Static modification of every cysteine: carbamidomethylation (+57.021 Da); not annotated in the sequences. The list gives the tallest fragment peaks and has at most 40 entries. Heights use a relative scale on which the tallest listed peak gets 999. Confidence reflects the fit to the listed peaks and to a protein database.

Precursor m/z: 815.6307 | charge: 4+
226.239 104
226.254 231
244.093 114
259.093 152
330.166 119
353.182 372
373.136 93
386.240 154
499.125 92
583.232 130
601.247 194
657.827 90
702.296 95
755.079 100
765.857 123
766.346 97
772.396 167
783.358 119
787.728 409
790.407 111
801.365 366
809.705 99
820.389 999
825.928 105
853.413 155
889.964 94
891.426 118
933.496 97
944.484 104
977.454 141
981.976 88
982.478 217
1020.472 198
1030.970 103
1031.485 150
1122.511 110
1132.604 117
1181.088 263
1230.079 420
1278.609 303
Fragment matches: 386.240 y4 | 790.407 y14^2 | 825.928 y15^2 +A | 889.964 y17^2 +GA | 1030.970 y19^2 +DS[+79.9663] | 1230.079 y23^2 | 820.389 y23^3 | 853.413 y24^3 +V | 891.426 y25^3 +N | 977.454 y27^3 +EE | 1020.472 y28^3 +E | 330.166 b3 +SIE | 702.296 b6 +EEN | 801.365 b7 +V | 981.976 y19-H3PO4^2 | 1122.511 y21-NH3^2 | 1181.088 y23-H3PO4^2 | 783.358 b7-H2O | 244.093 internal EN | 259.093 internal EE | 373.136 internal EEN
Rank 1: SIEEENVPTTVDS[+79.9663]GAADTTVKS[+79.9663]PEKKPAAK
Assignment confidence: more likely than not
Other possibilities: SIEEENVPTTVDS[+79.9663]GAADT[+79.9663]TVKSPEKKPAAK (less likely); SIEEENVPTTVDS[+79.9663]GAADTT[+79.9663]VKSPEKKPAAK (less likely)
Precursor neutral mass: 3258.494 Da

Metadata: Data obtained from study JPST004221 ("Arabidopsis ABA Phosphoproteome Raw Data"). The sample was sourced from Arabidopsis thaliana. Conditions of this sample: strain: Col-0; genotype: wild type; material: shoot; treatment: abscisic acid (ABA); dose: 50 µM; time: 90 min; extract: phosphopeptide enrichment (HAMMOC). The protease used was trypsin. Recorded with HCD fragmentation (instrument: Q Exactive).